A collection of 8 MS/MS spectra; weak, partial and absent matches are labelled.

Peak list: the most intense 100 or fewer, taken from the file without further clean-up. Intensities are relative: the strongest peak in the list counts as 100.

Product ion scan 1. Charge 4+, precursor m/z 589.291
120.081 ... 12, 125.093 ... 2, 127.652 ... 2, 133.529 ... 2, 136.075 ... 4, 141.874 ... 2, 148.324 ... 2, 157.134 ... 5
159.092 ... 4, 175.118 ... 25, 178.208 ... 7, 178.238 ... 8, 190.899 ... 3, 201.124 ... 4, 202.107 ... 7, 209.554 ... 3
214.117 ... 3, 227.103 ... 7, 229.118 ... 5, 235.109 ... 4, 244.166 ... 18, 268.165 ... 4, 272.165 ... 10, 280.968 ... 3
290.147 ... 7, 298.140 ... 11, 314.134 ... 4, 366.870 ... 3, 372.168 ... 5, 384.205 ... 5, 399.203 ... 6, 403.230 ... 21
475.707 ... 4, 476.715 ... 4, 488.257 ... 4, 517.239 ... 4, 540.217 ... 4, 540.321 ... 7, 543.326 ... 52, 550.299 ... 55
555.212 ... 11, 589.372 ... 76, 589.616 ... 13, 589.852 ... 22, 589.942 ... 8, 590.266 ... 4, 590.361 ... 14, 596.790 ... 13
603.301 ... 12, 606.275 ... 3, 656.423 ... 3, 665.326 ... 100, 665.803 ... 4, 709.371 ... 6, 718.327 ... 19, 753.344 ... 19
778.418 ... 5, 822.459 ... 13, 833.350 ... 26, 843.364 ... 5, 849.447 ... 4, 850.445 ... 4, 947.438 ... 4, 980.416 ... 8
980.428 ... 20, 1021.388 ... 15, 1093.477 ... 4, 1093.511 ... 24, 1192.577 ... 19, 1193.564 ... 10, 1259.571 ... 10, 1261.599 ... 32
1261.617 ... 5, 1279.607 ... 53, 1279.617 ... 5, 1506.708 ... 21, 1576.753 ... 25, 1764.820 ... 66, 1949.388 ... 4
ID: FVHSEN[+0.9840]QHLVSPEALDFLDR [high, 85%]; or FVHSENQ[+0.9840]HLVSPEALDFLDR [very low, 10%]
The doubt is over which residue is modified.
Monoisotopic mass: 2353.1339 Da; Explained intensity: 45%
What each peak is, assuming the first: 175.118 is y1 +R, 290.147 is y2 +D, 403.230 is y3 +L, 550.299 is y4 +F, 665.326 is y5 +D, 778.418 is y6 +L, 849.447 is y7 +A, 384.205 is b3 +FVH, 843.364 is b7, 980.428 is b8 +H, 1093.511 is b9 +L, 1192.577 is b10 +V, 596.790 is b10(2+), 1279.607 is b11 +S, 753.344 is b13(2+) +PE, 1576.753 is b14 +A, 1261.599 is b11-H2O, 201.124 is LD-CO internal, 227.103 is PE internal, 229.118 is LD internal, 298.140 is PEA internal, 314.134 is SPE internal, 120.081 is immonium F, 850.445 is y7 13C

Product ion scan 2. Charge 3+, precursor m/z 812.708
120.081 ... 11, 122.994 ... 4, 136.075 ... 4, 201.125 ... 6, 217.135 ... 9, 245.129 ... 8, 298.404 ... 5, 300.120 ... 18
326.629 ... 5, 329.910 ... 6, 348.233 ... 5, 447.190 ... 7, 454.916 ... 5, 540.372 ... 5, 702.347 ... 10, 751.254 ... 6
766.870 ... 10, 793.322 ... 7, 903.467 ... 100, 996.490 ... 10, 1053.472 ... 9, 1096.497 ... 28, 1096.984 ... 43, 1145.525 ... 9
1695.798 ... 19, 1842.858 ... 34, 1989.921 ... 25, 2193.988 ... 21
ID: FPSDFFYEGSLQN[+0.9840]GVSAEERR [high, 90%]
Monoisotopic mass: 2435.1030 Da; Explained intensity: 67%
What each peak is: 903.467 is y8, 702.347 is y13(2+), 766.870 is y14(2+) +E, 1695.798 is y15 +Y, 1842.858 is y16 +F, 1989.921 is y17 +F, 1096.497 is y19(2+) +SD, 245.129 is b2 +FP, 447.190 is b4 +SD, 217.135 is a2, 201.125 is SL internal, 300.120 is PSD internal, 120.081 is immonium F, 136.075 is immonium Y

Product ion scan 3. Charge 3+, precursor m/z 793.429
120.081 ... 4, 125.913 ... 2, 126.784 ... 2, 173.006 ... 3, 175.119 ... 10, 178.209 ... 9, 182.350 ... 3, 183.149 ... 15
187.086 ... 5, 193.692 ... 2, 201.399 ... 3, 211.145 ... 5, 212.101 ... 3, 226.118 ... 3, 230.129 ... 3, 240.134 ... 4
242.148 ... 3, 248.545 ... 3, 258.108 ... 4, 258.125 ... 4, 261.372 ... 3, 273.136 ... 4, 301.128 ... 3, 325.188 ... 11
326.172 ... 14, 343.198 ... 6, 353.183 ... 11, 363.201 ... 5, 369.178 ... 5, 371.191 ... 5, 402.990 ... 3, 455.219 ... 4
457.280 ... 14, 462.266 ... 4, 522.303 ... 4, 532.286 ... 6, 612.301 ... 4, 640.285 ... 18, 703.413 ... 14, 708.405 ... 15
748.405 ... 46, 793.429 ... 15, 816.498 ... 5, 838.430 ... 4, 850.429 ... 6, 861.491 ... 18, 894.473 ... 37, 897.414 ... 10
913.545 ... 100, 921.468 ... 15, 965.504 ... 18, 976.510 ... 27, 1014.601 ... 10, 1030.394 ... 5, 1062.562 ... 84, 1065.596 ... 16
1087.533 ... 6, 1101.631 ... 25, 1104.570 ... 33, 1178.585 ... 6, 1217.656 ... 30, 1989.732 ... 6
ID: AWPLDEGGAPIAVSTPLSQTLVR [high, 90%]
Monoisotopic mass: 2377.2642 Da; Explained intensity: 33%
What each peak is: 175.119 is y1 +R, 703.413 is y6, 816.498 is y7 +L, 913.545 is y8 +P, 457.280 is y8(2+), 1014.601 is y9 +T, 1101.631 is y10 +S, 258.125 is b2 +AW, 897.414 is b9, 1178.585 is b12 +PIA, 230.129 is a2, 793.429 is precursor(3+), 226.118 is GAP internal, 325.188 is QTL-H2O internal, 326.172 is PLD internal, 343.198 is QTL internal, 455.219 is PLDE internal

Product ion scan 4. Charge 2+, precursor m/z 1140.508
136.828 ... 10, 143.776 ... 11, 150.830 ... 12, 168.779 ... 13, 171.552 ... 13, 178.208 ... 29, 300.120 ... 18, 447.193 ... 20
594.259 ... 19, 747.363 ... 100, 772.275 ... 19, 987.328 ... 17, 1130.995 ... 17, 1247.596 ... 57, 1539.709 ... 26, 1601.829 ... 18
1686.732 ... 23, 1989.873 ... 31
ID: FPSDFFYEGSLQN[+0.9840]GVSAEER [high, 90%]
Monoisotopic mass: 2279.0019 Da; Explained intensity: 58%
What each peak is: 747.363 is y7, 1247.596 is y12, 1539.709 is y14 +YE, 1686.732 is y15 +F, 447.193 is b4, 594.259 is b5 +F, 300.120 is PSD internal

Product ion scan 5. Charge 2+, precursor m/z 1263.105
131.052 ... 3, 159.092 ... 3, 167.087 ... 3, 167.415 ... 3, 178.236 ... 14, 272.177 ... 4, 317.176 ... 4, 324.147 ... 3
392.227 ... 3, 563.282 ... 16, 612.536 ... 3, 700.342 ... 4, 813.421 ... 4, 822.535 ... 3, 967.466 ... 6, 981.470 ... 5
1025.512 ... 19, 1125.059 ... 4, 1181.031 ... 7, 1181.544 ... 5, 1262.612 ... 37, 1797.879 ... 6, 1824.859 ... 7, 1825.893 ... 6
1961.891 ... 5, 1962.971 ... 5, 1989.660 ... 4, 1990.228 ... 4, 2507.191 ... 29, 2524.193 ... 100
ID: WIVEERPDATNVNNWHWTEK at M+1 [low, 60%]; or something unlisted [low, 40%]
What each peak is: 563.282 is y4, 700.342 is y5 +H, 813.421 is b6, 1025.512 is b8 +PD, 1824.859 is b15, 1961.891 is b16 +H, 981.470 is b16(2+), 1181.031 is b19-NH3(2+), 272.177 is a2, 2524.193 is precursor, 159.092 is immonium W

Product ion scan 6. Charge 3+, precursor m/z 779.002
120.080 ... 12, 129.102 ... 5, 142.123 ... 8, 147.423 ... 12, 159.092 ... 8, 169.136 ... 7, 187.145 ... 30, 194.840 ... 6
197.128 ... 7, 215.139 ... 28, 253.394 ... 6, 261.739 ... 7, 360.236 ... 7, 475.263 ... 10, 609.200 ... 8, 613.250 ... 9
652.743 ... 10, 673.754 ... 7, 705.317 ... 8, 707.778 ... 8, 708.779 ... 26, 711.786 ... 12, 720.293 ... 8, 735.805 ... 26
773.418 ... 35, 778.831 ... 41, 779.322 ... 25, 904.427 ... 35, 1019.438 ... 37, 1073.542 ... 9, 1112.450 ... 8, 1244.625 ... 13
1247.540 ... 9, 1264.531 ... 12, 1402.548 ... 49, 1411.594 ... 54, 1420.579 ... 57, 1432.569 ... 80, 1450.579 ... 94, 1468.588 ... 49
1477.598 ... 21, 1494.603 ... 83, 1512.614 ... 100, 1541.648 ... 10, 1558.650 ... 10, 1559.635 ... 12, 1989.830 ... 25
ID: ITDN[+0.9840]GQFFFNMDAQDDDRGK [high, 85%]; or something unlisted [very low, 15%]
Monoisotopic mass: 2333.9859 Da; Explained intensity: 20%
What each peak is: 360.236 is y3 +RGK, 475.263 is y4 +D, 705.317 is y6 +DD, 1019.438 is y9 +DAQ, 1264.531 is y11 +NM, 1411.594 is y12 +F, 1558.650 is y13 +F, 215.139 is b2 +IT, 129.102 is y1-H2O, 197.128 is b2-H2O, 613.250 is b6-NH3, 187.145 is a2, 120.080 is immonium F

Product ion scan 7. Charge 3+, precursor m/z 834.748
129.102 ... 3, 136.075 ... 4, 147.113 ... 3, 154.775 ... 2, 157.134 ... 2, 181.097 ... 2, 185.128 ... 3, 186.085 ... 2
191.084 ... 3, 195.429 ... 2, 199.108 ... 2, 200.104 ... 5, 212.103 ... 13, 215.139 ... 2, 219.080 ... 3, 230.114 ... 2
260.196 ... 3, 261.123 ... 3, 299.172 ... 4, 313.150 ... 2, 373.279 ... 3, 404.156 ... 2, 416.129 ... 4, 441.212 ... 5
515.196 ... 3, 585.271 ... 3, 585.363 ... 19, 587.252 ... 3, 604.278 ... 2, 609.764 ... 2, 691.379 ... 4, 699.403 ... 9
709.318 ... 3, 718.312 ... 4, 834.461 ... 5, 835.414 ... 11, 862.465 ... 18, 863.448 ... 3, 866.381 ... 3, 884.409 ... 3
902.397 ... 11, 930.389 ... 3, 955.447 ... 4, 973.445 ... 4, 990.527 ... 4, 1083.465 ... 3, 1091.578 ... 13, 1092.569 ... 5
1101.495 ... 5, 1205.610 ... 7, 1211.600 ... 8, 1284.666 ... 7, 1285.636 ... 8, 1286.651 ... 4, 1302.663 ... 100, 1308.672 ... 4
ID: SMGQLNN[+0.9840]GVAQVPNTQYNPDLLK [moderate, 80%]; or SMGQLN[+0.9840]NGVAQVPNTQYNPDLLK [very low, 15%]
The doubt is over which residue is modified.
What each peak is, assuming the first: 147.113 is y1 +K, 260.196 is y2 +L, 373.279 is y3 +L, 585.363 is y5 +PD, 699.403 is y6 +N, 862.465 is y7 +Y, 990.527 is y8 +Q, 1091.578 is y9 +T, 1205.610 is y10 +N, 1302.663 is y11 +P, 219.080 is b2 +SM, 404.156 is b4 +GQ, 902.397 is b9, 973.445 is b10 +A, 1101.495 is b11 +Q, 129.102 is y1-H2O, 1284.666 is y11-H2O, 1285.636 is y11-NH3, 884.409 is b9-H2O, 955.447 is b10-H2O, 1083.465 is b11-H2O, 191.084 is a2, 186.085 is GQ internal, 200.104 is AQ internal, 212.103 is PN internal, 230.114 is TQ internal, 299.172 is GQL internal, 313.150 is PNT internal, 441.212 is PNTQ internal, 718.312 is PNTQYN internal, 136.075 is immonium Y, 1286.651 is y11-NH3 13C

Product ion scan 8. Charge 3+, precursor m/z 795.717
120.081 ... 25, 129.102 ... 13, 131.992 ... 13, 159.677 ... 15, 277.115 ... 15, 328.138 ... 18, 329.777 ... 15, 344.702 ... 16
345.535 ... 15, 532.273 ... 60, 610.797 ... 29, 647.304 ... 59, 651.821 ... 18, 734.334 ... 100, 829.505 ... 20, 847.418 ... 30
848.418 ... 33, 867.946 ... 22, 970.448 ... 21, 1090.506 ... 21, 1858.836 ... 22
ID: GIFKEDNFNTAMAVLSN[+0.9840]AGDAAK [high, 90%]
Monoisotopic mass: 2384.1318 Da; Explained intensity: 67%
What each peak is: 532.273 is y6, 647.304 is y7 +N[+0.9840], 734.334 is y8 +S, 847.418 is y9 +L, 848.418 is y17(2+), 970.448 is y19(2+) +ED, 129.102 is y1-H2O, 651.821 is y14-H2O(2+), 610.797 is b11-NH3(2+), 120.081 is immonium F

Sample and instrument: Organisms in this study: Spodoptera frugiperda and Trichoplusia ni. Proteins were digested with trypsin. These are deconvoluted peaks, so an ion of higher charge, the precursor included, can appear at its 1+ m/z.